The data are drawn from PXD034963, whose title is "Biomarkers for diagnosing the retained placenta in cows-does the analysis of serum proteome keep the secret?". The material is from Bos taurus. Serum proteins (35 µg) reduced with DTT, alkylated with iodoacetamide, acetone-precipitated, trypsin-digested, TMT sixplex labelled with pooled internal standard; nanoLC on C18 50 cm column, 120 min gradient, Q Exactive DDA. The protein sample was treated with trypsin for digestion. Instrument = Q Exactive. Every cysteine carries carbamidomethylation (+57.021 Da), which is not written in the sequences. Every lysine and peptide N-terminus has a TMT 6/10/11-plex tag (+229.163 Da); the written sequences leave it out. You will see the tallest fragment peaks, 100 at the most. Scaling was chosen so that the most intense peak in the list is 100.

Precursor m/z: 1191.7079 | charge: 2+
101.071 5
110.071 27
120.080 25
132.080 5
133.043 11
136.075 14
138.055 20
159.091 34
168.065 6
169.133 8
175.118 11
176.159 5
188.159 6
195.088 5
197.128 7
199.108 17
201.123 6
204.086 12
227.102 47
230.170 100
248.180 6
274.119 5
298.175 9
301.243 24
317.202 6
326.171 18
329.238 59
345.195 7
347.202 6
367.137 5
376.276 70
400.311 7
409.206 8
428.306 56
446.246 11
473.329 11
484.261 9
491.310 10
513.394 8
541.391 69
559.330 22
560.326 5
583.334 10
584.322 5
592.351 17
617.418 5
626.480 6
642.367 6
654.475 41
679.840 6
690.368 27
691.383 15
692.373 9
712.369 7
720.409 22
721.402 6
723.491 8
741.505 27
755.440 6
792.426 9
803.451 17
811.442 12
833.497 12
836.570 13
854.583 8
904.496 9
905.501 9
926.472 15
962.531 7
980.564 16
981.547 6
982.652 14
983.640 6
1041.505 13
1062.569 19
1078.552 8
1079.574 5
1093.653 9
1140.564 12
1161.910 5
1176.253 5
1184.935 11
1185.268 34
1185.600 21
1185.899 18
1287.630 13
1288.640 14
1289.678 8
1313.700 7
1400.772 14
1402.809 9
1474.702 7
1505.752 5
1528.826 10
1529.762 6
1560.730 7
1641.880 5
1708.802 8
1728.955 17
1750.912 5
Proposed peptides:
  VVLISLQSGYLFIQTDK (0.99)
Modified residues: only the fixed ones; Precursor mass error: +1.5 ppm; Cleavages seen: 14 of 16; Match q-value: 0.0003; Protein's organism: Bos taurus; Precursor neutral mass: 2381.401 Da
Fragment annotation: 376.276 = y1, 491.310 = y2, 592.351 = y3, 720.409 = y4, 833.497 = y5, 980.564 = y6, 1093.653 = y7, 1400.772 = y10, 1528.826 = y11, 1641.880 = y12, 1728.955 = y13, 329.238 = b1, 428.306 = b2, 541.391 = b3, 654.475 = b4, 741.505 = b5, 854.583 = b6, 982.652 = b7, 692.373 = y10-17(2+), 723.491 = b5-18, 836.570 = b6-18, 301.243 = a1, 400.311 = a2, 513.394 = a3, 626.480 = a4, 101.071 = immonium Q, 120.080 = immonium F, 136.075 = immonium Y, 230.170 = whole tag